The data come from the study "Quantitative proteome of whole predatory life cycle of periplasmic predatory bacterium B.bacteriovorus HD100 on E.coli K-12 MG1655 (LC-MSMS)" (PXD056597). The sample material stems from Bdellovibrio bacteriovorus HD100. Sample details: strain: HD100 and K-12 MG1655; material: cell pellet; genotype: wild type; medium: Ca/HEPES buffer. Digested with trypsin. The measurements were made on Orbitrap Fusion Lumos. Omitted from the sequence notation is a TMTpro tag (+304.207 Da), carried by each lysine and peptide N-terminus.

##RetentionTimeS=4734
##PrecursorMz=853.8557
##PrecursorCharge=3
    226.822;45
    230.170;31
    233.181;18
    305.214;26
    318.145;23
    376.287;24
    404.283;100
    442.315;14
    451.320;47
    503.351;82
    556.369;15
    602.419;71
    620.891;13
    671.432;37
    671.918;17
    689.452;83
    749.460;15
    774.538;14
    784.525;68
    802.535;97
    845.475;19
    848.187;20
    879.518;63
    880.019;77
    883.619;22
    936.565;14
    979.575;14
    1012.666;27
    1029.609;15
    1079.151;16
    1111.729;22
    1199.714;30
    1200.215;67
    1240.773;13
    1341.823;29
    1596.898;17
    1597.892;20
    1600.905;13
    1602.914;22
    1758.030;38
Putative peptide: VVVSLPYGVTEVEKK - 99%
Precursor error: -2.0 ppm
Cleavages seen: 12 of 14
Species: Bdellovibrio bacteriovorus
Observed mass: 2558.545 Da
Residues the ladder does not order: P6-Y7, G8-V9
Ions assigned: y1 = 451.320, y2 = 883.619, y2(2+) = 442.315, y3 = 1012.666, y4 = 1111.729, y4(2+) = 556.369, y5 = 1240.773, y5(2+) = 620.891, y6 = 1341.823, y8(2+) = 749.460, y10 = 1758.030, y10(2+) = 879.518, y12(2+) = 979.575, b1 = 404.283, b2 = 503.351, b3 = 602.419, b4 = 689.452, b5 = 802.535, b5-18 = 784.525, a1 = 376.287, a5 = 774.538, parent-17(3+) = 848.187, internal PYG = 318.145, intact tag = 305.214, y10(2+) M+1 = 880.019